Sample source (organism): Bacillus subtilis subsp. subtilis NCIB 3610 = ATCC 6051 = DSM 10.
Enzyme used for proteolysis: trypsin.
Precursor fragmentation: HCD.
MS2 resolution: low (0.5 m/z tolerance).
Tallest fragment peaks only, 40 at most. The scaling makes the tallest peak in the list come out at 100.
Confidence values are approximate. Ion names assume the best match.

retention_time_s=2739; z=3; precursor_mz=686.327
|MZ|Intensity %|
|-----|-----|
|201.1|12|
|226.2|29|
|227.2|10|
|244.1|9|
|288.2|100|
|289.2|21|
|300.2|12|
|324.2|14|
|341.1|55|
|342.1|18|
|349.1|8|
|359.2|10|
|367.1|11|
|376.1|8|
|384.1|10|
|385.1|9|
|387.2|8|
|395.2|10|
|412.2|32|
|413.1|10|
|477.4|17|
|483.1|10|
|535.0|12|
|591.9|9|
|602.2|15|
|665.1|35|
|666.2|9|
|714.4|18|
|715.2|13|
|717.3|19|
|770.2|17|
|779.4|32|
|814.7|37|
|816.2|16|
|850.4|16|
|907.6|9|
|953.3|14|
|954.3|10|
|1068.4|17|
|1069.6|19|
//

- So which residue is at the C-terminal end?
  Arginine (R)

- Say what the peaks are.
  288.2	y2+
341.1	b3-H2O+
814.7	y14++
665.1	y11++
779.4	y13++
412.2	b4-H2O+
717.3	y6+
714.4	y12++
477.4	y8++
1068.4	y9+
816.2	y7+
850.4	y15++
602.2	y5+
953.3	y8+
535.0	y9++
413.1	b4-H2O+ M+1
954.3	y8+ M+1
483.1	b5-H2O+
359.2	b3+ or y6++
907.6	y16++
244.1	b2+

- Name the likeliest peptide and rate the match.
  ENDAAEVFIDHVDQADIR [99%]